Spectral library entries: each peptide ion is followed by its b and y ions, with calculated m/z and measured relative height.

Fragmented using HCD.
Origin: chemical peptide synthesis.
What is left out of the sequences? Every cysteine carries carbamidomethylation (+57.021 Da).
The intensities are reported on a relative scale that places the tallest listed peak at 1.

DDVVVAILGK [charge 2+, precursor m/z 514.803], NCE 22
147.113 ... 0.007 [y1]; 204.134 ... 0.069 [y2]; 231.061 ... 0.251 [b2]; 317.218 ... 0.083 [y3]; 330.130 ... 0.584 [b3]; 350.242 ... 0.018 [y7(2+)]; 399.776 ... 0.128 [y8(2+)]; 429.198 ... 0.273 [b4]; 430.302 ... 0.079 [y4]; 457.289 ... 0.003 [y9(2+)];
501.340 ... 0.260 [y5]; 528.266 ... 0.072 [b5]; 599.304 ... 0.057 [b6]; 600.408 ... 0.829 [y6]; 699.476 ... 1.000 [y7]; 712.388 ... 0.035 [b7]; 798.545 ... 0.229 [y8]; 825.472 ... 0.017 [b8]

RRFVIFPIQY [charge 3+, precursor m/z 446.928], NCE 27
182.081 ... 0.281 [y1]; 310.140 ... 0.039 [y2]; 336.719 ... 0.067 [b5(2+)]; 410.253 ... 1.000 [b6(2+)]; 458.779 ... 0.437 [b7(2+)]; 515.321 ... 0.940 [b8(2+)]; 579.351 ... 0.529 [b9(2+)]; 819.499 ... 0.034 [b6]; 1029.636 ... 0.031 [b8]

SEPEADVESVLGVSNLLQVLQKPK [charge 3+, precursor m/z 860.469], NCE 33
147.113 ... 0.319 [y1]; 217.082 ... 0.623 [b2]; 244.166 ... 1.000 [y2]; 372.261 ... 0.317 [y3]; 500.319 ... 0.303 [y4]; 613.403 ... 0.515 [y5]; 634.390 ... 0.332 [y11(2+)]; 728.310 ... 0.492 [b7]; 768.977 ... 0.423 [y14(2+)]; 840.530 ... 0.756 [y7];
862.027 ... 0.609 [y16(2+)]; 926.549 ... 0.695 [y17(2+)]; 953.614 ... 0.624 [y8]; 976.083 ... 0.395 [y18(2+)]; 1033.596 ... 0.489 [y19(2+)]; 1069.115 ... 0.616 [y20(2+)]; 1133.636 ... 0.233 [y21(2+)]; 1182.163 ... 0.536 [y22(2+)]; 1267.773 ... 0.693 [y11]; 1423.863 ... 0.651 [y13];
1536.947 ... 0.409 [y14]

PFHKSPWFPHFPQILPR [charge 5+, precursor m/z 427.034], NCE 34
136.589 ... 0.020 [y2(2+)]; 175.119 ... 0.379 [y1]; 193.132 ... 0.011 [y3(2+)]; 245.128 ... 0.070 [b2]; 255.645 ... 0.012 [b4(2+)]; 272.172 ... 1.000 [y2]; 299.161 ... 0.021 [b5(2+)]; 382.187 ... 0.150 [b3]; 385.256 ... 0.207 [y3]; 421.214 ... 0.074 [b10(3+)];
440.727 ... 0.039 [b7(2+)]; 470.237 ... 0.033 [b11(3+)]; 498.340 ... 0.100 [y4]; 502.587 ... 0.015 [b12(3+)]; 510.282 ... 0.044 [b4]; 514.261 ... 0.051 [b8(2+)]; 545.274 ... 0.015 [b13(3+)]; 562.787 ... 0.045 [b9(2+)]; 597.314 ... 0.042 [b5]; 631.317 ... 0.201 [b10(2+)];
704.851 ... 0.126 [b11(2+)]; 753.378 ... 0.019 [b12(2+)]; 817.407 ... 0.027 [b13(2+)]; 880.446 ... 0.033 [b7]; 1027.515 ... 0.065 [b8]

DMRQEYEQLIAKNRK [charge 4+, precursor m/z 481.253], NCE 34
147.113 ... 0.450 [y1]; 202.092 ... 0.058 [b3(2+)]; 209.132 ... 0.017 [y3(2+)]; 247.075 ... 0.111 [b2]; 266.121 ... 0.130 [b4(2+)]; 273.180 ... 0.080 [y4(2+)]; 303.214 ... 0.047 [y2]; 308.698 ... 0.317 [y5(2+)]; 330.642 ... 0.184 [b5(2+)]; 365.240 ... 0.491 [y6(2+)];
403.176 ... 0.344 [b3]; 412.174 ... 0.038 [b6(2+)]; 417.257 ... 0.368 [y3]; 421.579 ... 0.059 [y10(3+)]; 421.782 ... 0.573 [y7(2+)]; 476.695 ... 0.022 [b7(2+)]; 485.811 ... 0.539 [y8(2+)]; 531.234 ... 0.387 [b4]; 545.352 ... 0.356 [y4]; 550.333 ... 0.974 [y9(2+)];
559.313 ... 0.556 [y13(3+)]; 602.993 ... 0.118 [y14(3+)]; 616.389 ... 1.000 [y5]; 631.864 ... 0.506 [y10(2+)]; 660.277 ... 0.663 [b5]; 696.386 ... 0.070 [y11(2+)]; 729.473 ... 0.469 [y6]; 823.340 ... 0.099 [b6]; 842.557 ... 0.164 [y7]; 952.383 ... 0.032 [b7];
970.616 ... 0.028 [y8]; 1080.442 ... 0.017 [b8]

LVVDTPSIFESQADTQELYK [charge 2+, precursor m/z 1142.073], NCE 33
147.113 ... 0.128 [y1]; 213.160 ... 1.000 [b2]; 310.176 ... 0.341 [y2]; 423.260 ... 0.188 [y3]; 528.303 ... 0.283 [b5]; 552.303 ... 0.223 [y4]; 680.361 ... 0.183 [y5]; 781.409 ... 0.389 [y6]; 896.436 ... 0.296 [y7]; 967.473 ... 0.555 [y8];
1095.532 ... 0.239 [y9]; 1182.564 ... 0.604 [y10]; 1311.606 ... 0.487 [y11]; 1458.675 ... 0.915 [y12]; 1755.844 ... 0.647 [y15]

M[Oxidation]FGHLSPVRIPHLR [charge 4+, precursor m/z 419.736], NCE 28
175.119 ... 0.086 [y1]; 261.661 ... 0.009 [y4(2+)]; 288.203 ... 0.063 [y2]; 329.879 ... 0.197 [y8(3+)]; 345.157 ... 0.009 [b6(2+)]; 352.133 ... 0.026 [b3]; 358.889 ... 0.035 [y9(3+)]; 396.254 ... 0.014 [y6(2+)]; 396.584 ... 0.018 [y10(3+)]; 425.262 ... 0.027 [y3];
442.270 ... 0.113 [y11(3+)]; 445.788 ... 0.043 [y7(2+)]; 461.277 ... 0.152 [y12(3+)]; 489.191 ... 0.035 [b4]; 494.314 ... 1.000 [y8(2+)]; 510.300 ... 0.119 [y13(3+)]; 522.315 ... 0.046 [y4]; 537.830 ... 0.384 [y9(2+)]; 594.372 ... 0.172 [y10(2+)]; 626.337 ... 0.023 [b11(2+)];
635.399 ... 0.009 [y5]; 662.902 ... 0.015 [y11(2+)]; 691.412 ... 0.010 [y12(2+)]

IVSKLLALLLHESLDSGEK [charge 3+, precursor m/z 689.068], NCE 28
147.113 ... 0.133 [y1]; 213.160 ... 0.387 [b2]; 300.192 ... 0.078 [b3]; 333.177 ... 0.040 [y3]; 419.792 ... 0.027 [b8(2+)]; 420.209 ... 0.362 [y4]; 428.287 ... 0.067 [b4]; 501.230 ... 0.364 [y9(2+)]; 535.236 ... 0.026 [y5]; 541.371 ... 0.098 [b5];
557.772 ... 0.101 [y10(2+)]; 601.405 ... 0.170 [b11(2+)]; 614.314 ... 0.088 [y11(2+)]; 648.320 ... 0.040 [y6]; 654.455 ... 0.053 [b6]; 665.926 ... 0.127 [b12(2+)]; 670.856 ... 0.055 [y12(2+)]; 706.375 ... 0.186 [y13(2+)]; 709.443 ... 0.040 [b13(2+)]; 725.492 ... 0.050 [b7];
735.352 ... 0.172 [y7]; 762.917 ... 0.330 [y14(2+)]; 819.459 ... 0.435 [y15(2+)]; 823.498 ... 0.195 [b15(2+)]; 838.576 ... 0.118 [b8]; 864.395 ... 0.228 [y8]; 883.507 ... 0.134 [y16(2+)]; 927.023 ... 1.000 [y17(2+)]; 951.660 ... 0.125 [b9]; 976.557 ... 0.069 [y18(2+)];
1001.453 ... 0.196 [y9]; 1064.744 ... 0.091 [b10]; 1114.537 ... 0.071 [y10]; 1227.622 ... 0.029 [y11]

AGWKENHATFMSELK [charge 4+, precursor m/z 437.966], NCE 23
129.066 ... 0.019 [b2]; 147.113 ... 0.174 [y1]; 238.639 ... 0.074 [y4(2+)]; 260.197 ... 0.322 [y2]; 304.160 ... 0.025 [y5(2+)]; 389.239 ... 0.097 [y3]; 412.196 ... 0.094 [b7(2+)]; 447.714 ... 0.109 [b8(2+)]; 476.271 ... 1.000 [y4]; 498.238 ... 0.440 [b9(2+)];
571.773 ... 0.613 [b10(2+)]; 572.283 ... 0.527 [b5]; 607.312 ... 0.157 [y5]; 637.293 ... 0.056 [b11(2+)]; 754.380 ... 0.013 [y6]; 823.385 ... 0.024 [b7]

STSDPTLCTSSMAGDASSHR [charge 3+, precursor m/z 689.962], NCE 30
175.119 ... 0.114 [y1]; 189.087 ... 0.546 [b2]; 243.625 ... 0.015 [y4(2+)]; 276.119 ... 0.018 [b3]; 279.143 ... 0.044 [y5(2+)]; 365.167 ... 0.062 [y7(2+)]; 391.146 ... 0.171 [b4]; 399.210 ... 0.083 [y3]; 400.686 ... 0.066 [y8(2+)]; 466.206 ... 0.048 [y9(2+)];
486.242 ... 0.171 [y4]; 488.199 ... 0.012 [b5]; 509.722 ... 0.039 [y10(2+)]; 553.238 ... 0.061 [y11(2+)]; 557.279 ... 0.347 [y5]; 603.762 ... 0.071 [y12(2+)]; 672.306 ... 0.141 [y6]; 683.777 ... 0.202 [y13(2+)]; 702.330 ... 0.046 [b7]; 729.327 ... 0.643 [y7];
740.319 ... 0.186 [y14(2+)]; 790.843 ... 0.094 [y15(2+)]; 800.365 ... 0.493 [y8]; 839.370 ... 1.000 [y16(2+)]; 862.361 ... 0.018 [b8]; 896.883 ... 0.100 [y17(2+)]; 931.405 ... 0.224 [y9]; 940.399 ... 0.170 [y18(2+)]; 1018.437 ... 0.184 [y10]; 1105.469 ... 0.208 [y11];
1206.517 ... 0.212 [y12]; 1366.547 ... 0.189 [y13]; 1479.631 ... 0.021 [y14]

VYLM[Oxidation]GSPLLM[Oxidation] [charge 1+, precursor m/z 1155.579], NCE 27
166.053 ... 0.010 [y1]; 263.139 ... 0.016 [b2]; 279.137 ... 0.114 [y2]; 376.223 ... 0.029 [b3]; 392.221 ... 0.013 [y3]; 489.274 ... 1.000 [y4]; 523.258 ... 0.044 [b4]; 576.306 ... 0.067 [y5]; 580.280 ... 0.017 [b5]; 633.328 ... 0.049 [y6];
667.312 ... 0.096 [b6]; 764.365 ... 0.024 [b7]; 780.363 ... 0.047 [y7]; 877.449 ... 0.115 [b8]; 893.447 ... 0.055 [y8]; 990.533 ... 0.098 [b9]; 1056.510 ... 0.005 [y9]

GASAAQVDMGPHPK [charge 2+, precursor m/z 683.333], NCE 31
129.066 ... 0.069 [b2]; 147.113 ... 0.056 [y1]; 216.098 ... 0.239 [b3]; 244.166 ... 0.489 [y2]; 287.135 ... 0.259 [b4]; 358.172 ... 0.306 [b5]; 478.277 ... 0.074 [y4]; 535.299 ... 0.292 [y5]; 540.269 ... 0.241 [y10(2+)]; 575.787 ... 0.167 [y11(2+)];
585.299 ... 0.050 [b7]; 619.303 ... 0.224 [y12(2+)]; 666.339 ... 0.586 [y6]; 781.366 ... 0.950 [y7]; 880.435 ... 1.000 [y8]; 1008.493 ... 0.747 [y9]; 1079.530 ... 0.694 [y10]; 1122.500 ... 0.223 [b12]; 1150.567 ... 0.091 [y11]; 1237.599 ... 0.075 [y12]